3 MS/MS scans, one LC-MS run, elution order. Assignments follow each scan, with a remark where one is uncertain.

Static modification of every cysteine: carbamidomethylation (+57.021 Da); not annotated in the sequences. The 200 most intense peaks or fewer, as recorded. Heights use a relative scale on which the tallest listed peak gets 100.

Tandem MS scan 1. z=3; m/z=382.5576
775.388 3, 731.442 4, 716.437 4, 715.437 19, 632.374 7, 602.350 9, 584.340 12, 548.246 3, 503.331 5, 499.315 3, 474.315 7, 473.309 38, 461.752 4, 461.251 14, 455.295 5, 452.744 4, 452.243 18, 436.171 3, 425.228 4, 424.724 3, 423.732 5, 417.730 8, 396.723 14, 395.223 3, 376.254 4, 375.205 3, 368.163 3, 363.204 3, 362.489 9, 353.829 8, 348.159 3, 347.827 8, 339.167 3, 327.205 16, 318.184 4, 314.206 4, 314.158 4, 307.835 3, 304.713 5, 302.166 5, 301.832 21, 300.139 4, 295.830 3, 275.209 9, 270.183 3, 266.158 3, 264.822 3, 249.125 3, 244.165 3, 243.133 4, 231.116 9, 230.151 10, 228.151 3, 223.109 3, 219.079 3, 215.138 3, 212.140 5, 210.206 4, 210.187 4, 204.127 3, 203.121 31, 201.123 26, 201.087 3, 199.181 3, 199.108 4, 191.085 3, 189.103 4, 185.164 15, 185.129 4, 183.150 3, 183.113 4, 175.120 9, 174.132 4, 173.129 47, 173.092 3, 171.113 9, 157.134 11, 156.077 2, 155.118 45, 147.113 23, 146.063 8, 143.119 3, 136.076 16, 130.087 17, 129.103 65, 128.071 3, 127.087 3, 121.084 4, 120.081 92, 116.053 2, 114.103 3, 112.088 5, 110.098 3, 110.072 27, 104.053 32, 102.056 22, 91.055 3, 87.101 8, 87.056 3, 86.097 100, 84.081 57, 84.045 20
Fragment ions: 147.113 = y1 +K | 275.209 = y2 +K | 376.254 = y3 +T | 473.309 = y4 +P | 602.350 = y5 +E | 715.437 = y6 +L | 231.116 = b2 +VM | 129.103 = y1-H2O | 130.087 = y1-NH3 | 455.295 = y4-H2O | 228.151 = y4-H2O++ | 584.340 = y5-H2O | 300.139 = b3-H2O | 203.121 = a2 | 314.206 = SLL internal | 327.205 = PTK internal | 84.045 = Imm-E-H2O | 84.081 = Imm-K-NH3 | 86.097 = Imm-L/I | 102.056 = Imm-E | 104.053 = Imm-M | 87.101 = Imm-L/I isotope | 204.127 = a2 isotope | 474.315 = y4 isotope | 716.437 = y6 isotope
Call: VMSLLEPTKK
P(correct): 0.98
Modifications: none | Share of listed intensity explained: 46% | Order taken from the database: V1-M2, S3-L4

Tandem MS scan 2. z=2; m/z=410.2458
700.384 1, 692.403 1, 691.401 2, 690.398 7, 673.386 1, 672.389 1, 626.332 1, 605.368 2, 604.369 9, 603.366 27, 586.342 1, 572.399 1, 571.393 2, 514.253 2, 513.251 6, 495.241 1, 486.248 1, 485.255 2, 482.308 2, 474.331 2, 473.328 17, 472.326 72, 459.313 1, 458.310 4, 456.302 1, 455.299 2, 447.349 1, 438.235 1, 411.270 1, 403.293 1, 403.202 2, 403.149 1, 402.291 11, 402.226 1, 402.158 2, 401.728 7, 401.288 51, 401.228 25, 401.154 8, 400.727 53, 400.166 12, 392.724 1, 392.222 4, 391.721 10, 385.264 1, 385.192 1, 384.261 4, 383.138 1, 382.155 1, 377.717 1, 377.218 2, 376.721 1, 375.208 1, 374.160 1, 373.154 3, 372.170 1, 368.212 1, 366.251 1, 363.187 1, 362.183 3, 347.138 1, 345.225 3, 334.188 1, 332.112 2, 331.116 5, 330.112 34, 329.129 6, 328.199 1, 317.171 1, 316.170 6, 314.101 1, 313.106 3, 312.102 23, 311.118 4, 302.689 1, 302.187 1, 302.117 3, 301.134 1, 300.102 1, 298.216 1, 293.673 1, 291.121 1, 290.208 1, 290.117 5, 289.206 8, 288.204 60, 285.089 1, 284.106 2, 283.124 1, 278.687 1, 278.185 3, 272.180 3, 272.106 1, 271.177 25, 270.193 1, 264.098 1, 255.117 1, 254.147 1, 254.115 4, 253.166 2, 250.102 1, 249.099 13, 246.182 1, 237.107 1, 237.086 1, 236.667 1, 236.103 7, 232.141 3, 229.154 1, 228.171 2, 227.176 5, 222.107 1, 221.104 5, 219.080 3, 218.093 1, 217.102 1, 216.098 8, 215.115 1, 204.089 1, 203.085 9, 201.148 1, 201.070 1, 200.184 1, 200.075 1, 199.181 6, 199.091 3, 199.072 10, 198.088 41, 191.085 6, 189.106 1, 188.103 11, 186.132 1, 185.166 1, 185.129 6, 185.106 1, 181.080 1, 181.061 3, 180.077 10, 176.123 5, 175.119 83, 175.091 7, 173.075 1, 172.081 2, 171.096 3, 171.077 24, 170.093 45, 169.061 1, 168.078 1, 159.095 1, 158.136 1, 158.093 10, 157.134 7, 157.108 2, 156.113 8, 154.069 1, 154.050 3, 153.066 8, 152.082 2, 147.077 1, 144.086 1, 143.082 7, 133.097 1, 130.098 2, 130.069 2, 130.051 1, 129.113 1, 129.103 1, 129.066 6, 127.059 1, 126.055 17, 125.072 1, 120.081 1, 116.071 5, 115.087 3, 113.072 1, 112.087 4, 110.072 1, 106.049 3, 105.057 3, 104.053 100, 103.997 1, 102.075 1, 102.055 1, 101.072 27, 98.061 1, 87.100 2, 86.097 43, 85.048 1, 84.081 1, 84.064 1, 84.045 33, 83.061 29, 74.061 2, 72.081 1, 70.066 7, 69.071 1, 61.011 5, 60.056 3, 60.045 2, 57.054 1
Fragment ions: no ion series assigned
Call: none found

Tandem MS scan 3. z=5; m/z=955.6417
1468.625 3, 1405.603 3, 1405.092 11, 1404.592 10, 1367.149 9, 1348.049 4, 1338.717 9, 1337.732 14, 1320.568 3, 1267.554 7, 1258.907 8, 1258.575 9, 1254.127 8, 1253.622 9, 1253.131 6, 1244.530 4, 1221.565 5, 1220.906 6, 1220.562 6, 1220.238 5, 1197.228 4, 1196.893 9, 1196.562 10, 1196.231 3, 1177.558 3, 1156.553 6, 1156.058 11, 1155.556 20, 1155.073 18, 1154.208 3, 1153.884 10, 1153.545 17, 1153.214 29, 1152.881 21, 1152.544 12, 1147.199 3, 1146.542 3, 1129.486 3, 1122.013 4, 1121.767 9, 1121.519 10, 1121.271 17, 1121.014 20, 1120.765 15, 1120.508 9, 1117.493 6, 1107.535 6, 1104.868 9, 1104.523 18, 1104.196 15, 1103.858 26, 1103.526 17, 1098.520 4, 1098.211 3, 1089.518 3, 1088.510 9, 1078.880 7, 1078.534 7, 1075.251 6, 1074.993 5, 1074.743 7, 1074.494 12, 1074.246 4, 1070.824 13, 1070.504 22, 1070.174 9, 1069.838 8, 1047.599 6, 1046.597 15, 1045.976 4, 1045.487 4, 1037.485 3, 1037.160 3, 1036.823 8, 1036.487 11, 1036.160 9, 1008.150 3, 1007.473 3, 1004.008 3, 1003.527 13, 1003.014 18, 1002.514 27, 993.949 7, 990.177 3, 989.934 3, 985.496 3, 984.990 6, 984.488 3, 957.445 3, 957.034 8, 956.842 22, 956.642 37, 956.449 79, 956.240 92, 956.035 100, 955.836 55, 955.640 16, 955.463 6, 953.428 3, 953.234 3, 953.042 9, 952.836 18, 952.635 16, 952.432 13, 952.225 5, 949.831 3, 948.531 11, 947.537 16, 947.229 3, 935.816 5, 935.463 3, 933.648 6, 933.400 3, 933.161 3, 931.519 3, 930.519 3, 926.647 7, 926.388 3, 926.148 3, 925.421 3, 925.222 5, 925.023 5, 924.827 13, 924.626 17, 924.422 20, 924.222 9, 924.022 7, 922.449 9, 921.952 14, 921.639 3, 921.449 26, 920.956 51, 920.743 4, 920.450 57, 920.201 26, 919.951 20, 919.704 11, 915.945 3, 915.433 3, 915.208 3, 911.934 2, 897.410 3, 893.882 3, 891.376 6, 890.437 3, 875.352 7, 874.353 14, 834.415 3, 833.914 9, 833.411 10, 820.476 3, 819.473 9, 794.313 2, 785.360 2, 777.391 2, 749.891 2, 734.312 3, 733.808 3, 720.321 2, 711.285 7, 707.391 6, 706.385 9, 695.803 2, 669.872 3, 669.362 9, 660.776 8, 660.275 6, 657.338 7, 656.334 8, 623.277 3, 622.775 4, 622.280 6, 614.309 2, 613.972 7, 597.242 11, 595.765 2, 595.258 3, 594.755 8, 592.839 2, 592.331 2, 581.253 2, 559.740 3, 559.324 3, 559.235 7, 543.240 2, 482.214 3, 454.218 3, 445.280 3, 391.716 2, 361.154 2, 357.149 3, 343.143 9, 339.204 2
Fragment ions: 445.280 = y4 | 559.324 = y5 +N | 706.385 = y6 +F | 819.473 = y7 +I | 947.537 = y8 +Q | 1046.597 = y9 +V | 592.331 = y10++ +H | 1337.732 = y12 +PG | 669.362 = y12++ | 920.450 = y16++ | 613.972 = y16+++ | 984.488 = y17++ +K | 1036.160 = y26+++ | 1069.838 = y27+++ +T | 1103.526 = y28+++ +T | 1152.544 = y29+++ +F | 1196.231 = y30+++ +M | 924.022 = y38^5 | 482.214 = b4 | 597.242 = b5 +D | 711.285 = b6 +N | 874.353 = b7 +Y | 559.235 = b9++ +KD | 594.755 = b10++ +A | 660.275 = b11++ +M | 733.808 = b12++ +F | 1267.554 = b21++ | 930.519 = y8-NH3 | 911.934 = y16-NH3++ | 1258.575 = y21-NH3++ | 454.218 = a4 | 952.225 = p-NH3^5 | 955.640 = p^5 | 343.143 = PMN internal | 559.740 = b9++ isotope | 595.258 = b10++ isotope | 614.309 = y16+++ isotope | 660.776 = b11++ isotope | 707.391 = y6 isotope | 734.312 = b12++ isotope | 820.476 = y7 isotope | 875.352 = b7 isotope | 920.956 = y16++ isotope | 924.222 = y38^5 isotope | 924.422 = y38^5 2nd isotope | 924.626 = y38^5 3rd isotope | 931.519 = y8-NH3 isotope | 952.432 = p-NH3^5 isotope | 952.635 = p-NH3^5 2nd isotope | 952.836 = p-NH3^5 3rd isotope | 955.836 = p^5 isotope | 956.035 = p^5 2nd isotope | 956.240 = p^5 3rd isotope | 984.990 = y17++ isotope | 985.496 = y17++ 2nd isotope | 1036.487 = y26+++ isotope | 1036.823 = y26+++ 2nd isotope | 1037.160 = y26+++ 3rd isotope | 1047.599 = y9 isotope | 1070.174 = y27+++ isotope | 1070.504 = y27+++ 2nd isotope | 1103.858 = y28+++ isotope | 1104.196 = y28+++ 2nd isotope | 1104.523 = y28+++ 3rd isotope | 1152.881 = y29+++ isotope | 1153.214 = y29+++ 2nd isotope | 1153.545 = y29+++ 3rd isotope | 1196.562 = y30+++ isotope | 1196.893 = y30+++ 2nd isotope | 1197.228 = y30+++ 3rd isotope
Call: TGHWDNYKDAMFTTSSENREYCIKPMNCPGHVQIFNQGLK
P(correct): 0.90
Modifications: only the fixed ones | Share of listed intensity explained: 51% | Order taken from the database: T1-G2, H3-W4, K8-D9, S15-Y21, C22-I23, P25-C28, P29-G30, Q37-K40

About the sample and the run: Proteins were subjected to digestion with trypsin. Setup: Q Exactive, HCD.